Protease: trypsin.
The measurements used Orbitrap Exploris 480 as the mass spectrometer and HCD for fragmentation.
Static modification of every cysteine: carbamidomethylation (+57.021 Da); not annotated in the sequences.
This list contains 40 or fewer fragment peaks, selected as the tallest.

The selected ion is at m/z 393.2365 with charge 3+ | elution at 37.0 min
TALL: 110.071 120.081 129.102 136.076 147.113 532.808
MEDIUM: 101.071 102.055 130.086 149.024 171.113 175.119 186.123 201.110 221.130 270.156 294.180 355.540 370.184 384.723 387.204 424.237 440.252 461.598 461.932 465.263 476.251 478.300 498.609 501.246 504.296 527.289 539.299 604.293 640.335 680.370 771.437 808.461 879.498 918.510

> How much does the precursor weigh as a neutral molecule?
1176.688 Da, where the mass equals 3 times (m/z − 1.00728).

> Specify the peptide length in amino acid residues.
Number of residues: 11.

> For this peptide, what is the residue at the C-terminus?
Lysine (K)

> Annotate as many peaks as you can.
147.11: y1 | 294.18: y2 | 478.30: y4 | 680.37: y6 | 808.46: y7 | 879.50: y8 | 440.25: y8^2 | 504.30: y9^2 | 532.81: y10^2 | 355.54: y10^3 | 171.11: b2 | 771.44: b8 | 129.10: y1-H2O | 130.09: y1-NH3 | 186.12: internal GK | 120.08: imm. F

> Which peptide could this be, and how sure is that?
IGKAKSDALFK (0.99)